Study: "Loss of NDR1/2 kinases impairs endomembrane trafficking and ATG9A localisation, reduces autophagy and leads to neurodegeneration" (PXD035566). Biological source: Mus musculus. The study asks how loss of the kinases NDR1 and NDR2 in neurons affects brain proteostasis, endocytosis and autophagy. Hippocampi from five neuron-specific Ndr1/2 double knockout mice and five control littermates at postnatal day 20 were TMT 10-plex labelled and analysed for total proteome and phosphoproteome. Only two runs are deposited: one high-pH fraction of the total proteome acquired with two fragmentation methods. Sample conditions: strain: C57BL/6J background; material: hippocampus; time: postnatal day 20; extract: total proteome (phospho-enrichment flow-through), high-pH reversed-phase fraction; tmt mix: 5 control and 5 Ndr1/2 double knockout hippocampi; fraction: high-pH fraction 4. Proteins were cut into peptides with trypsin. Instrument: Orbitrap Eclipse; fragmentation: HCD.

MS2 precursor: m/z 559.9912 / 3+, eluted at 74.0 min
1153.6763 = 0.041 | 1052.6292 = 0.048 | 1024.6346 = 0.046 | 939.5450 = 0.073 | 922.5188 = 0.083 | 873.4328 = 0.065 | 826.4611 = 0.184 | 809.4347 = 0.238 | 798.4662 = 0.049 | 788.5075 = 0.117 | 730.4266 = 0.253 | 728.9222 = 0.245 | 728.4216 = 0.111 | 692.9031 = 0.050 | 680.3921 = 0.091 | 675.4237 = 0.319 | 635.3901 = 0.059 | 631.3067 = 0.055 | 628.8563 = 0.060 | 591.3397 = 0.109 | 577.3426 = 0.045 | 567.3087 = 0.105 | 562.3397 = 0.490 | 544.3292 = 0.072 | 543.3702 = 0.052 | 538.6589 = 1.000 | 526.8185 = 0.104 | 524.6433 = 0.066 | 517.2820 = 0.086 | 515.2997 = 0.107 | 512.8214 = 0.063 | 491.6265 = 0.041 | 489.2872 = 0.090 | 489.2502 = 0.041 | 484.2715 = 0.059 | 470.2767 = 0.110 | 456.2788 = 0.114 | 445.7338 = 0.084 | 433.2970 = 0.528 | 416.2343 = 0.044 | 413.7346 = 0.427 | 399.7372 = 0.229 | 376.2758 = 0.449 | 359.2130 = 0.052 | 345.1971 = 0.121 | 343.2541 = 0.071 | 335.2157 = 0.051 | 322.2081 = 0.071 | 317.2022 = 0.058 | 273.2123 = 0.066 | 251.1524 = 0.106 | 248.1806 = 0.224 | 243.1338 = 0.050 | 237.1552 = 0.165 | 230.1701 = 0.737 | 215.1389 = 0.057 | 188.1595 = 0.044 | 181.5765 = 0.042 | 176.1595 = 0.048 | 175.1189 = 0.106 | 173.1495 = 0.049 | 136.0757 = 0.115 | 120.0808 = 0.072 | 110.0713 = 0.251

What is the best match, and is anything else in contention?
(+229.16)-DRM(+15.99)LEILEGK(+229.16)
Assignment confidence: 0.99

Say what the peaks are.
p-CH4SO^3 (538.6589) | cleaved tag (230.1701) | y2 (433.2970) | y3 (562.3397) | y1 (376.2758) | y4 (675.4237) | b5-CH4SO (826.4611) | b1 (345.1971) | y5 (788.5075) | b2^2 (251.1524) | b5^2 (445.7338) | b6-CH4SO (939.5450) | y3-H2O (544.3292) | b5-NH3 (873.4328) | b2-NH3 (484.2715) | a1 (317.2022) | b3-NH3 (631.3067) | b7-CH4SO (1052.6292)

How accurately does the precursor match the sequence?
Calculated m/z 559.9918 implies an error of -1.1 ppm.

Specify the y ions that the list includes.
y1, y2, y3, y4 and y5.